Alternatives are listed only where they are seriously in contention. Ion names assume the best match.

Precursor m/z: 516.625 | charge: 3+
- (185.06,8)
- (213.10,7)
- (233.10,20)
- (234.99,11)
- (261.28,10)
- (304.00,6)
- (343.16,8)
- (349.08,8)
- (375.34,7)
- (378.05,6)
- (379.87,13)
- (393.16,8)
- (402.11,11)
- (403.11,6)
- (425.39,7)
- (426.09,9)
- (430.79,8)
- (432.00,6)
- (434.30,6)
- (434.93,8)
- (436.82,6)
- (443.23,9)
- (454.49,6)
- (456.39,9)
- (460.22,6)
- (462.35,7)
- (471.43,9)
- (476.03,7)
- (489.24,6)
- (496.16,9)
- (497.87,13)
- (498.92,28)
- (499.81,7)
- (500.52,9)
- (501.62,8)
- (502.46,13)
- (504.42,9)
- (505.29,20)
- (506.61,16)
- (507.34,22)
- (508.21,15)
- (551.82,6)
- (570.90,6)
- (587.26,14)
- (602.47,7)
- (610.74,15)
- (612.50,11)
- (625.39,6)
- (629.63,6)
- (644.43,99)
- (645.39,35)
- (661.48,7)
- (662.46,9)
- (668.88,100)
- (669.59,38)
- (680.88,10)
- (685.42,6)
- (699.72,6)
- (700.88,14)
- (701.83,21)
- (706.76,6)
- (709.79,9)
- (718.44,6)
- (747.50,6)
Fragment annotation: 434.30 [y4]; 661.48 [y6]; 587.26 [y10^2]; 644.43 [y11^2]; 700.88 [y12^2]; 261.28 [b2]; 375.34 [b3]; 379.87 [b6^2]; 701.83 [b12^2]; 233.10 [a2]
Best match: FLNQRVEINSSIK
Confidence: 99%
Also possible: -
Modified residues: none; Molecular formula: C68H114N20O21; Calculated monoisotopic mass: 1546.8467 Da; Share of listed intensity explained: 25%; Cleavages seen: 7 of 12; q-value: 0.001; Precursor neutral mass: 1546.853 Da

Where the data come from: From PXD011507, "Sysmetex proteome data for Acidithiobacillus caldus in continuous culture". Species of origin: Acidithiobacillus caldus. Recorded for this sample: strain: DSM 8584; genome: GCF_000175575.2; setting: axenic continuous culture, 38 °C; medium: Mackintosh basal salt medium with 5 mM potassium tetrathionate, pH 2.0. Proteins were digested with trypsin. Peptides were fragmented with CID and the spectra were recorded on LTQ Orbitrap Elite. Low-resolution MS/MS; allow 0.5 m/z on fragment masses.